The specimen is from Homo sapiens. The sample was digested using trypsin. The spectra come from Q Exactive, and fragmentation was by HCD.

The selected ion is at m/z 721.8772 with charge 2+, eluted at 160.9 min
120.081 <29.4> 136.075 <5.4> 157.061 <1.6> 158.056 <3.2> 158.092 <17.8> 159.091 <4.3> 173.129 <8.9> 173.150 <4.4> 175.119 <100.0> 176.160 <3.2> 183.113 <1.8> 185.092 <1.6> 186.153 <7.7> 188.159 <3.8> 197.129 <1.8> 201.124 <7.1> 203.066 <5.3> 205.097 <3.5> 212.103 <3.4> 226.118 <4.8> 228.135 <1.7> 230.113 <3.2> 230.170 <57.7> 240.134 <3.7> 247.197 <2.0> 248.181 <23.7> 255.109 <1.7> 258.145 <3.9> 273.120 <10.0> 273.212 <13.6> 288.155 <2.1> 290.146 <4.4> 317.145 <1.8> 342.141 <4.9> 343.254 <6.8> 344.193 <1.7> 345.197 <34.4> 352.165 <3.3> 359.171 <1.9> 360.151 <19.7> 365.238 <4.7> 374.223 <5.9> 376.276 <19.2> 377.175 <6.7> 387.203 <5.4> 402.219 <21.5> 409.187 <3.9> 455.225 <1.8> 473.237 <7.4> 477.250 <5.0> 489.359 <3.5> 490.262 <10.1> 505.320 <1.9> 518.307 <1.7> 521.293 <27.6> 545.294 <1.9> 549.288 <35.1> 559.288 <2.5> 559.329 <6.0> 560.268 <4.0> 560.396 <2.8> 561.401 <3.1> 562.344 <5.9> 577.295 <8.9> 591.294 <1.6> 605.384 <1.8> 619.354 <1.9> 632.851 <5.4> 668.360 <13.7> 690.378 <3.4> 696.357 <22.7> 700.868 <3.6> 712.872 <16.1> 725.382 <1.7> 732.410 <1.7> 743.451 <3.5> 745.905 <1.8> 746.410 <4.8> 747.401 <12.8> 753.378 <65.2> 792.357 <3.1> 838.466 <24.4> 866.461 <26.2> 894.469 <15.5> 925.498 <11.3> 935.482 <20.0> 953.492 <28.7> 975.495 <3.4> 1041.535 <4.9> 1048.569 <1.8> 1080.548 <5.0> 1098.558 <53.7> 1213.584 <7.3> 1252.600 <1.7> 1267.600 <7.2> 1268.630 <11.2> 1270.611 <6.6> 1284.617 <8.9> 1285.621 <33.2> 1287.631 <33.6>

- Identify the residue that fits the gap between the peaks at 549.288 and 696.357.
  Measured gap 147.069 versus residue mass 147.068: a match to phenylalanine (F).

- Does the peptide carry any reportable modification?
  Yes - a TMT 6/10/11-plex tag on the N-terminus.

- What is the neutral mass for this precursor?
  1441.740 Da, from (m/z − 1.00728) × 2.

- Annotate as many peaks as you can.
  175.119 is y1 +R, 290.146 is y2 +D, 377.175 is y3 +S, 490.262 is y4 +I, 577.295 is y5 +S, 690.378 is y6 +L, 747.401 is y7 +G, 894.469 is y8 +F, 1041.535 is y9 +F, 1098.558 is y10 +G, 345.197 is b1 +[TMT6plex]-D, 402.219 is b2 +G, 549.288 is b3 +F, 696.357 is b4 +F, 753.378 is b5 +G, 866.461 is b6 +L, 953.492 is b7 +S, 1268.630 is b10 +ISD, 158.092 is y1-NH3, 273.120 is y2-NH3, 359.171 is y3-H2O, 360.151 is y3-NH3, 473.237 is y4-NH3, 559.288 is y5-H2O, 560.268 is y5-NH3, 1080.548 is y10-H2O, 935.482 is b7-H2O, 1048.569 is b8-H2O, 374.223 is a2, 521.293 is a3, 668.360 is a4, 725.382 is a5, 838.466 is a6, 925.498 is a7, 712.872 is precursor-H2O++, 173.129 is LS-CO internal, 183.113 is LS-H2O internal, 201.124 is LS internal, 203.066 is SD internal, 205.097 is GF internal, 240.134 is GLS-H2O internal, 258.145 is GLS internal, 288.155 is SIS internal, 352.165 is GFF internal, 409.187 is GFFG internal, 120.081 is Imm-F, 230.170 is whole tag

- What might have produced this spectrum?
  [TMT6plex]-DGFFGLSISDR
Estimated probability: 0.99

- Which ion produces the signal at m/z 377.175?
  That peak, m/z 377.175, is y3: the last 3 residues (SDR), charge 1+.